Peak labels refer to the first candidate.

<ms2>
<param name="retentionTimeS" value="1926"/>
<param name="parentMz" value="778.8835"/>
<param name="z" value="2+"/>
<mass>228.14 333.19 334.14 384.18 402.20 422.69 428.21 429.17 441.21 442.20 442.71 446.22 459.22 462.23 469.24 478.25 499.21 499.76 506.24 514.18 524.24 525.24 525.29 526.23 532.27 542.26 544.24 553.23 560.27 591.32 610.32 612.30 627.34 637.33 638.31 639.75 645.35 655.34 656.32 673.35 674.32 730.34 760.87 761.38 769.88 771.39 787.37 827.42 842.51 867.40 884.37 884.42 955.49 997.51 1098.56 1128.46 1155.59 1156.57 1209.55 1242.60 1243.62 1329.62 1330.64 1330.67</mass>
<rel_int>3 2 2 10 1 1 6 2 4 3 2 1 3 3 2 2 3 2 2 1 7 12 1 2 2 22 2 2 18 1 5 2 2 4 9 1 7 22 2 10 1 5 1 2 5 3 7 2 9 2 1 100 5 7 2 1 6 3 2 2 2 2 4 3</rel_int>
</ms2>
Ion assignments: y3 333.19, y4 462.23, y7 730.34, y8 787.37, y9 884.42, y9++ 442.71, y10 997.51, y11 1098.56, y12 1155.59, y13 1242.60, y14 1329.62, b2 228.14, b4 402.20, b5 459.22, b6 560.27, b7 673.35, b9 827.42, y9-NH3 867.40, y14-H2O++ 656.32, b4-H2O 384.18, b5-H2O 441.21, b6-H2O 542.26, b7-H2O 655.34, a6 532.27, a7 645.35, precursor-H2O++ 769.88
Putative peptide: [Carbamidomethyl]-GLSSGTLPGPGNEASR - 0.65 / something unlisted - 0.35
Precursor neutral mass: 1555.752 Da

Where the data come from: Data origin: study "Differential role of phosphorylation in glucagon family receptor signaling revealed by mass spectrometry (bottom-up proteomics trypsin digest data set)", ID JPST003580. Origin (species): Homo sapiens. Sample details: strain: FreeStyle 293-F; material: cells; treatment: GIP (1-42); dose: 1 µM; time: 10 min. Digested with trypsin.